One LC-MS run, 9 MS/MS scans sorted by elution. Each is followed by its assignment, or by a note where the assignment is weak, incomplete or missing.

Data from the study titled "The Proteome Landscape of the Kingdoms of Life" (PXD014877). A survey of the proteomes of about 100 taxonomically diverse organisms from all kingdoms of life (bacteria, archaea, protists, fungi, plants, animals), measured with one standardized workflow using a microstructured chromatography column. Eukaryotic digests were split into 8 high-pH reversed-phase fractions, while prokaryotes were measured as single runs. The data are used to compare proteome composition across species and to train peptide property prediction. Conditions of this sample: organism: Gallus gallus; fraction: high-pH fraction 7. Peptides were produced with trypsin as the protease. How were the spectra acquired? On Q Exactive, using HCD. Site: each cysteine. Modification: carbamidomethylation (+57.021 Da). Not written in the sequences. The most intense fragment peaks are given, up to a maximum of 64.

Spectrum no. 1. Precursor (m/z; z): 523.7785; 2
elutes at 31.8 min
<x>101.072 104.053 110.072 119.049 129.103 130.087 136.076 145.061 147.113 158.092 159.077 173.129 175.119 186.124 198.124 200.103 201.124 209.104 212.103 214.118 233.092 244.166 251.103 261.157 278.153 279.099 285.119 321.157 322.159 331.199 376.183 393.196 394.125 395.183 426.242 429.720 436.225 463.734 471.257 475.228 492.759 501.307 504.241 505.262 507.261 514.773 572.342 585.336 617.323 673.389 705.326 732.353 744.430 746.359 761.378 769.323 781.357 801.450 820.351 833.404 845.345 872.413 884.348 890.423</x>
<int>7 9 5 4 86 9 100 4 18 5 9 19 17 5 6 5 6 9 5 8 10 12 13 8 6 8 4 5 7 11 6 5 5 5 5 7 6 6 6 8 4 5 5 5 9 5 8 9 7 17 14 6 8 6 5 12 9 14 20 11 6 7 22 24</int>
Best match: SGTGATAAVSPK
How sure: secure, 99%
Share of listed intensity explained: 29% | Measured neutral mass: 1045.542 Da
Assigned peaks: y1-H2O at 129.103, y1-NH3 at 130.087, b2 at 145.061, y1 at 147.113, y2 at 244.166, b4-H2O at 285.119, y3 at 331.199, y11-H2O++ at 471.257, y5 at 501.307, p-H2O++ at 514.773, y6 at 572.342, y7 at 673.389, y8 at 744.430, y9 at 801.450

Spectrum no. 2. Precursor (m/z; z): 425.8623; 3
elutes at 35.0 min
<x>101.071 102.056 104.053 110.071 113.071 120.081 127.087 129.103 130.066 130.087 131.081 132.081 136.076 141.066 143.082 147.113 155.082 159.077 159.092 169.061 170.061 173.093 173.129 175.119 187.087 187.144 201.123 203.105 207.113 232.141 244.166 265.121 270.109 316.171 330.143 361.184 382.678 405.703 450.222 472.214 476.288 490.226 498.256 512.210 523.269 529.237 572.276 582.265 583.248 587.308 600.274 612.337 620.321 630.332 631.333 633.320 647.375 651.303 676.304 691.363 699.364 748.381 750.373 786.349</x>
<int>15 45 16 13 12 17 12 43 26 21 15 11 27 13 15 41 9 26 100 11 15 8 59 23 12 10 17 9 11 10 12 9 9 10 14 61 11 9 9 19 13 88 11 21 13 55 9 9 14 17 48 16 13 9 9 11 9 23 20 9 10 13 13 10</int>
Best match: QREDAWEGRE
How sure: favoured, 80%
Measured neutral mass: 1274.565 Da
Assigned peaks: a1 at 101.071, imm E at 102.056, imm W at 159.092, b4++ at 265.121, y5-NH3++ at 330.143, y3 at 361.184, y4-H2O at 472.214, y4 at 490.226, b4-NH3 at 512.210, b4 at 529.237, a5 at 572.276, b5-H2O at 582.265, b5-NH3 at 583.248, b5 at 600.274, y5 at 676.304, b6 at 786.349

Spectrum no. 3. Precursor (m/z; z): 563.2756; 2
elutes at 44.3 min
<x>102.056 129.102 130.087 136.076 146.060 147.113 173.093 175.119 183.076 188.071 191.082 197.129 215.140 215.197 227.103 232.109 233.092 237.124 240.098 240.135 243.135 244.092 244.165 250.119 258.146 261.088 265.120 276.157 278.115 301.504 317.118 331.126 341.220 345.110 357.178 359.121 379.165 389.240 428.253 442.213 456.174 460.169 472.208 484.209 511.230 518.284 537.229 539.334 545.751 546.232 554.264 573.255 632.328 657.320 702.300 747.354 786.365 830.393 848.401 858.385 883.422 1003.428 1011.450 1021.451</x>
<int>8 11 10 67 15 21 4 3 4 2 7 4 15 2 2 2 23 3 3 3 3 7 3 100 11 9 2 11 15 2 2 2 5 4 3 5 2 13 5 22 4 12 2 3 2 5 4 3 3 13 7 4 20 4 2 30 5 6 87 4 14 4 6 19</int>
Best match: ELPENDSPPK
How sure: probable, 95%
Share of listed intensity explained: 19% | Organism: Gallus gallus | Measured neutral mass: 1124.537 Da
Assigned peaks: a1 at 102.056, y1-H2O at 129.102, y1-NH3 at 130.087, y1 at 147.113, a2 at 215.140, b2 at 243.135, y2 at 244.165, y3 at 341.220, y4 at 428.253, y8++ at 442.213, p-H2O++ at 554.264, y6 at 657.320, y7 at 786.365, y8 at 883.422

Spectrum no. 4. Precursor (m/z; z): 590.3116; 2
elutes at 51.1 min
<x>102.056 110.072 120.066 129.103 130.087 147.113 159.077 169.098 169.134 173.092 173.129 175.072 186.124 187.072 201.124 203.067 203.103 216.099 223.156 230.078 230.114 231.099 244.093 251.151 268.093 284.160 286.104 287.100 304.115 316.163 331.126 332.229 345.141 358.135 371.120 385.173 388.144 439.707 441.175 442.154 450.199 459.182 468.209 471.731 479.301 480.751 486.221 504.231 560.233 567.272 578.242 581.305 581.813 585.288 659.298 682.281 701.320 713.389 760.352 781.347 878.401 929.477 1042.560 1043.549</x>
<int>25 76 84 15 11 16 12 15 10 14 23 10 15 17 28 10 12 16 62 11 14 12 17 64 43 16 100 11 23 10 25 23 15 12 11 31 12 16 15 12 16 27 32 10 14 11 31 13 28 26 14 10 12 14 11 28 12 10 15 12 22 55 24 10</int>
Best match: HITDPESRPK
How sure: uncertain, 50%
Other possibilities: HIYEKQSFK (outside chance, 5%)
More than one sequence is compatible with the scan.
Measured neutral mass: 1178.609 Da
Assigned peaks (top candidate): imm E at 102.056, imm H at 110.072, y1-H2O at 129.103, y1-NH3 at 130.087, y1 at 147.113, a2 at 223.156, b2 at 251.151, p-H2O++ at 581.305, y6 at 713.389, y8 at 929.477, y9 at 1042.560

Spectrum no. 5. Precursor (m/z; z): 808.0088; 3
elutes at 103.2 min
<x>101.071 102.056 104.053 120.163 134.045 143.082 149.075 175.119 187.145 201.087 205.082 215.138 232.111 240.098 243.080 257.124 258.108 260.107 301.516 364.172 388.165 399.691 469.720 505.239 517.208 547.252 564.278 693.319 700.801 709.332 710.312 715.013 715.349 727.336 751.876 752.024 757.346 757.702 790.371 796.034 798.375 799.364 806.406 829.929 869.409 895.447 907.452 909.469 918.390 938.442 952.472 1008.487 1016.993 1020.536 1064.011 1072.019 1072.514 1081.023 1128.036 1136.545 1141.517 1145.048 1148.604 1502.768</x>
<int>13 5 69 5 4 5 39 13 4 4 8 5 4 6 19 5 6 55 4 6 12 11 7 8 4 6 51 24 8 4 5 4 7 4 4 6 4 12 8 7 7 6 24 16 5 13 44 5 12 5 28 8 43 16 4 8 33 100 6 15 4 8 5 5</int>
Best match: none found
Measured neutral mass: 2421.005 Da

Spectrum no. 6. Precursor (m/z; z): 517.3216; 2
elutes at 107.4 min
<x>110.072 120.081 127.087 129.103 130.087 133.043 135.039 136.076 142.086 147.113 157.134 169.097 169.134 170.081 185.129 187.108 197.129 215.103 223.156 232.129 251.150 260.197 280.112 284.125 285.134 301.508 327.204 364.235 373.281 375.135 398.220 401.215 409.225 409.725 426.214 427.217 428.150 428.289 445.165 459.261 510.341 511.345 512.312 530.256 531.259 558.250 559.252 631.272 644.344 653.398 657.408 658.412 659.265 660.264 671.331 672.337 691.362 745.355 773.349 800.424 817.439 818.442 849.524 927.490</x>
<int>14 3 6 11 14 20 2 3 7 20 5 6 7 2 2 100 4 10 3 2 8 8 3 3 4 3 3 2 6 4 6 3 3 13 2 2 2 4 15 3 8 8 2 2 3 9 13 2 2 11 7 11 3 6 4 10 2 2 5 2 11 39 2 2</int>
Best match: unknown
Measured neutral mass: 1032.629 Da

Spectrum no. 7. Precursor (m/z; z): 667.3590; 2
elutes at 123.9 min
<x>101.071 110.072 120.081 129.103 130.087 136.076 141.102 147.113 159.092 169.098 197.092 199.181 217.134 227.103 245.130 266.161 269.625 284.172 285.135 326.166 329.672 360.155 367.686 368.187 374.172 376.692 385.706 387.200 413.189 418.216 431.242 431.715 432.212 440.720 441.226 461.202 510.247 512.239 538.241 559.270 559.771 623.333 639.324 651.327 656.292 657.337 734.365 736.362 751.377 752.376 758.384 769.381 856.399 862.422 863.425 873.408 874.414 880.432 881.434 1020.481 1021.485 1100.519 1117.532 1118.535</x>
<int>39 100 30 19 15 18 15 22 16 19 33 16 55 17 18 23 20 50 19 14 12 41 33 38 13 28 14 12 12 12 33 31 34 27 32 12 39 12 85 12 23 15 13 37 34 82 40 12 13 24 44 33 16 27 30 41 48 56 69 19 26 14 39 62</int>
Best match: no reliable match
Measured neutral mass: 1332.703 Da

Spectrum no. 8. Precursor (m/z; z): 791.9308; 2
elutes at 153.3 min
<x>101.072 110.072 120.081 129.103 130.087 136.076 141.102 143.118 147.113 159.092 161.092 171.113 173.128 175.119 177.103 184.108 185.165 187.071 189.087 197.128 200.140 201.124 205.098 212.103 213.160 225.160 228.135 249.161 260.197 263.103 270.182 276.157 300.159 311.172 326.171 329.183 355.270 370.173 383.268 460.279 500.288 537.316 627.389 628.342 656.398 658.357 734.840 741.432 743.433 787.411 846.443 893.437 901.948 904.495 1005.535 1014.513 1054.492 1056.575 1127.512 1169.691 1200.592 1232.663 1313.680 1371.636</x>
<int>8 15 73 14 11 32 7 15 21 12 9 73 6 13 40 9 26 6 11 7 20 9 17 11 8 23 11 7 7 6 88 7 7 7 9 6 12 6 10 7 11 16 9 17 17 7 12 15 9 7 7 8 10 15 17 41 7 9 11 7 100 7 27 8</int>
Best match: not identified
Measured neutral mass: 1581.847 Da

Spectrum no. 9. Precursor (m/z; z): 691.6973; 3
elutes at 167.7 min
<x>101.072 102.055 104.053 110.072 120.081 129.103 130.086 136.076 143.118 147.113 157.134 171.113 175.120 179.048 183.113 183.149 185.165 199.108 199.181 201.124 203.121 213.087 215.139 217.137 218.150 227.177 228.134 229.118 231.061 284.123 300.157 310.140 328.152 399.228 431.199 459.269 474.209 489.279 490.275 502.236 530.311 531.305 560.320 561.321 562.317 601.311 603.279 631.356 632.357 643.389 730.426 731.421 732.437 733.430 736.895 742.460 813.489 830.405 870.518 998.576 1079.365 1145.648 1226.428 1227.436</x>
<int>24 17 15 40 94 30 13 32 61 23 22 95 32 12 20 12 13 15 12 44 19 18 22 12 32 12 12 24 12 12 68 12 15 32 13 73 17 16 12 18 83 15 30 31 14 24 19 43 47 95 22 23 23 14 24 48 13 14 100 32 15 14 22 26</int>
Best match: EVLQMEKQMGGKLLDEPK
How sure: outside chance, 25%
Measured neutral mass: 2072.070 Da
Assigned peaks: imm Q at 101.072, a1 at 102.055, imm M at 104.053, y1-H2O at 129.103, y1-NH3 at 130.086, y1 at 147.113, a2 at 201.124, b2 at 229.118, b5 at 601.311, b13++ at 736.895